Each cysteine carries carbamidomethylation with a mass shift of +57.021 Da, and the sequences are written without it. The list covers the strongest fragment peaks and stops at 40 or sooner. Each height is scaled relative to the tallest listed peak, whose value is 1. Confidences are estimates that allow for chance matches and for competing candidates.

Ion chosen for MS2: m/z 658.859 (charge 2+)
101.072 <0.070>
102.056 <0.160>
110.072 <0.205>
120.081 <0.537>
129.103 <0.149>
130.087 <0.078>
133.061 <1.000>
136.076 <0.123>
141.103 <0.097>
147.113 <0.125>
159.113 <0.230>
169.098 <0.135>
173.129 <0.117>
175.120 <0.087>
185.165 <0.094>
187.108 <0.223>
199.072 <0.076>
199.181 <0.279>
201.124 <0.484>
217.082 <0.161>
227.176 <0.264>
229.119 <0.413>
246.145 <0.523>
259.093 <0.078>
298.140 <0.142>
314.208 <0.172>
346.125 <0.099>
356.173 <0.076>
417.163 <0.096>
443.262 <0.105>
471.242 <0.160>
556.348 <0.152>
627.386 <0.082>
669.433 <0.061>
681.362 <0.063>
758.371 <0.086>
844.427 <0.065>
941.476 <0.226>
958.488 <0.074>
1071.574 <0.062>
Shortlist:
1. VSEEAK(gg)SILLN (confident)
Modifications: a diglycine remnant of ubiquitin on K6
Monoisotopic mass: 1315.6983 Da
Source protein: E3 ubiquitin-protein ligase RNF213 (RNF213, Q63HN8)
Species: Homo sapiens
Precursor neutral mass: 1315.703 Da
Termini: one end was not made by the enzyme
Ions assigned: 102.056: Imm-E, 133.061: y1, 159.113: a2, 169.098: b2-H2O, 173.129: internal SI-CO, 187.108: b2, 199.072: internal SE-H2O, 199.181: internal IL-CO, 201.124: internal SI, 217.082: internal SE, 227.176: internal IL, 229.119: y2-NH3, 246.145: y2, 259.093: internal EE, 298.140: b3-H2O, 314.208: internal SIL, 346.125: internal SEE, 417.163: internal SEEA, 443.262: internal K(gg)SI, 556.348: internal K(gg)SIL, 758.371: b6, 958.488: b8, 1071.574: b9

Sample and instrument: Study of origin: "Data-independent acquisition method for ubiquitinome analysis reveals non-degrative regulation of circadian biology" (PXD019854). Sample: Homo sapiens. Proteins were subjected to digestion with trypsin. Data were collected with HCD fragmentation on Q Exactive.